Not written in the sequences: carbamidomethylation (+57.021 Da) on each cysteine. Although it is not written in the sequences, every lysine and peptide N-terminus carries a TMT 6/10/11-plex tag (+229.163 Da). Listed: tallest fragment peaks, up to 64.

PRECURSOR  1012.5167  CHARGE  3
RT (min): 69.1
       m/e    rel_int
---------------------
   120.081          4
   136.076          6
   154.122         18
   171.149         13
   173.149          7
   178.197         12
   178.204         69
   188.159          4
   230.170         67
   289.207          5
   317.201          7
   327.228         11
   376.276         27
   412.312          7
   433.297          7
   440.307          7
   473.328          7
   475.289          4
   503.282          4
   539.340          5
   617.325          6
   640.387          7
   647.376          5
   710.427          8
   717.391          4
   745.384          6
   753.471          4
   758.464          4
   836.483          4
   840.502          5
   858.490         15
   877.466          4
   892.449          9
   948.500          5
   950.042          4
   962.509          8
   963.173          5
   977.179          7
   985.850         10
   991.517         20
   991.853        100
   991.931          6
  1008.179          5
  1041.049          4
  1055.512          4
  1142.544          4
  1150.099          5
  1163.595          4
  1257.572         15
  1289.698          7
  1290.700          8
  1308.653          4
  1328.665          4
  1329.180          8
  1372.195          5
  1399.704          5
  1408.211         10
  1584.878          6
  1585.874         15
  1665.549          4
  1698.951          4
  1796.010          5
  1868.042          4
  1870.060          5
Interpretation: SWNQFYSDVLGRPTTLTEM[+15.9949]MGK
Est. probability: 60%
Not ruled out: SWNQFYSDVLGRPTTLTEMM[+15.9949]GK (confidence 40%)
The peaks do not settle the modification site.
Protein's organism: Mus musculus | Neutral mass: 3034.528 Da
Explained peaks, assuming the first:
imm(F): 120.081
imm(Y): 136.076
intact tag: 230.170
a1: 289.207
b1: 317.201
y1: 376.276
y2: 433.297
a2: 475.289
b2: 503.282
b3: 617.325
y4-CH4SO: 647.376
a4: 717.391
b4: 745.384
y6-CH4SO: 877.466
b5: 892.449
b6: 1055.512
b7: 1142.544
b8: 1257.572
y10-CH4SO: 1289.698
y10-CH4SO iso1: 1290.700

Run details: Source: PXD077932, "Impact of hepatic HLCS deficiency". Sample from Mus musculus. The sample: run type: fraction series; material: liver; genotype: Hlcs floxed; time: 24 h fasted; tmt mix: eGFP-injected control and iCre-injected Hlcs liver knockout; fraction: 11. Protein digestion was performed with trypsin. MS2 spectra: HCD, acquired on Orbitrap Fusion Lumos.